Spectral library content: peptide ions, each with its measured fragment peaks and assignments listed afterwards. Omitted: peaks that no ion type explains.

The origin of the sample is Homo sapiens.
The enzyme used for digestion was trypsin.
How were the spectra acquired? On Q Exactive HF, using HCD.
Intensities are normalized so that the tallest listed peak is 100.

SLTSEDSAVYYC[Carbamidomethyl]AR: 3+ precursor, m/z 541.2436
136.076 70 Y immonium | 161.092 4 int TS-CO | 171.076 5 int TS-H2O | 173.128 61 a2 | 175.118 11 y1 | 189.087 6 int TS | 201.123 18 b2 | 217.082 6 int SE
246.156 8 y2 | 285.128 2 y4^2 | 302.171 5 b3 | 314.099 5 int SED-H2O | 324.102 2 int YC[Carbamidomethyl] | 332.110 5 int SED | 366.660 5 y5^2 | 389.159 7 y3-NH3
406.186 33 y3 | 419.138 2 int SEDS | 433.156 5 int TSED | 500.235 4 b5-H2O | 569.250 73 y4 | 702.296 6 b7-H2O | 715.290 2 y5-NH3 | 732.312 100 y5
773.331 9 b8-H2O | 831.382 25 y6 | 902.414 7 y7 | 989.450 6 y8 | 1104.481 7 y9 | 1233.519 4 y10
How sure: 0.99